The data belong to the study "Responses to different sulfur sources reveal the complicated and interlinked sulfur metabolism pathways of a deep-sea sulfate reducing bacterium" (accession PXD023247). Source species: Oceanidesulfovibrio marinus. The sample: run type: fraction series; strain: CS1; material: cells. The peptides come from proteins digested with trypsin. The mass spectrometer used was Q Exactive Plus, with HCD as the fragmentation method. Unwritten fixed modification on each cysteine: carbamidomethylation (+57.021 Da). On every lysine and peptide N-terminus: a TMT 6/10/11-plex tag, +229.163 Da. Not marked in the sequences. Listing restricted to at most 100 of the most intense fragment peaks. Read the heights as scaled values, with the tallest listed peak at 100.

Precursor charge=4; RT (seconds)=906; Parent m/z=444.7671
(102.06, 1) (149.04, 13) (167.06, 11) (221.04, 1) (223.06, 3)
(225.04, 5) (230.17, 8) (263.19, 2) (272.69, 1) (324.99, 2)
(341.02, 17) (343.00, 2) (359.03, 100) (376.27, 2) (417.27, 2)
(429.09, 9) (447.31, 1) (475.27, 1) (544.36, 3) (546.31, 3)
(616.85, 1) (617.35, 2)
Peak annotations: 376.27 y1 +K; 447.31 y2 +A; 544.36 y3 +P; 272.69 y3^2; 475.27 b3 +SAS; 546.31 b4 +A; 617.35 b5 +A; 616.85 b8^2 +EEK; 102.06 immonium E; 230.17 tag ion
Assignment: SASAAEEKPAK
Assignment confidence: high
Modified residues: only the fixed ones
Elemental formula: C69[13C]12H137N16[15N]3O24
Calculated monoisotopic mass: 1775.0397 Da
Matched intensity: 12%
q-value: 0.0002
Residues the ladder does not order: S1-S3, E6-K8